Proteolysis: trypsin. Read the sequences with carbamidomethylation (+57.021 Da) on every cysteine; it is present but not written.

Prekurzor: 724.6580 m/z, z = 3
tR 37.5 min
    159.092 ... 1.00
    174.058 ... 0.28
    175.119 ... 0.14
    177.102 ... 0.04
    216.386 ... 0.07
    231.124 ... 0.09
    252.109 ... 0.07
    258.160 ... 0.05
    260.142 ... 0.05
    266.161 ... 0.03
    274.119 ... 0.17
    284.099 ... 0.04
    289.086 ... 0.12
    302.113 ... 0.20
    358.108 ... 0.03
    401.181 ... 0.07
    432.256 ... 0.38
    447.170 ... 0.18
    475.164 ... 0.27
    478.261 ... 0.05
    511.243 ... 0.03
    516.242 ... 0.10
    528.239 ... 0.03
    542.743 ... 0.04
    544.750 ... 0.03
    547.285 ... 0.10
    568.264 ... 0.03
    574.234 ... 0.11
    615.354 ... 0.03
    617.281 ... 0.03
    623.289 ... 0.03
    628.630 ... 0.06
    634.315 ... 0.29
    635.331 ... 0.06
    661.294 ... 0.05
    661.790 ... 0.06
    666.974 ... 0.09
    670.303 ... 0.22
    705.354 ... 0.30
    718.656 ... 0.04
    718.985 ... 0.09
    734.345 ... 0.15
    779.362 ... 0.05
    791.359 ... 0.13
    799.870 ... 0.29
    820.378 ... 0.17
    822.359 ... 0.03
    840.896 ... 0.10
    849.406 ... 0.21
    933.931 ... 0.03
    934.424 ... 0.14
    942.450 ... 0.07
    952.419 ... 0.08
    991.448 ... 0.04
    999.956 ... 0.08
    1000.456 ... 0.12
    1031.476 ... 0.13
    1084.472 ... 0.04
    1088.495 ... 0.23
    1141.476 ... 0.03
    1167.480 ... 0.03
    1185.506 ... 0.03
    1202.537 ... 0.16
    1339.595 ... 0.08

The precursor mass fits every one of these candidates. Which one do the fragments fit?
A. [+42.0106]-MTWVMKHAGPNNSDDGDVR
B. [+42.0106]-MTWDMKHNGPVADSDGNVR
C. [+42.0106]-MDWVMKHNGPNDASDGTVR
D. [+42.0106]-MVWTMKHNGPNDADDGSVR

Select C ([+42.0106]-MDWVMKHNGPNDASDGTVR). Ion types: b and y; matched: 3 for A, 5 for B, 25 for C and 3 for D.

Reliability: 99%
Assignments:
159.09,imm. W
174.06,b1
175.12,y1
252.11,HN internal
260.14,MK internal
266.16,KH internal
274.12,DW-CO internal
289.09,b2
302.11,DW internal
401.18,DWV internal
432.26,y4
447.17,a3
475.16,b3
511.24,MKHN internal
516.24,y10++
542.74,b8++
544.75,y11++
547.29,y5
574.23,b4
617.28,y6-NH3
628.63,y17+++
634.32,y6
661.29,y13-H2O++
661.79,y13-NH3++
666.97,y18+++
670.30,y13++
705.35,y7
718.66,prec-H2O+++
718.99,prec-NH3+++
734.35,y14++
791.36,y15-NH3++
799.87,y15++
820.38,y8
840.90,y16-NH3++
849.41,y16++
933.93,y17-NH3++
934.42,y9
942.45,y17++
952.42,b7-H2O
991.45,y18-NH3++
999.96,y18++
1000.46,y18++ M+1
1031.48,y10
1084.47,b8
1088.50,y11
1185.51,y12-NH3
1202.54,y12
1339.60,y13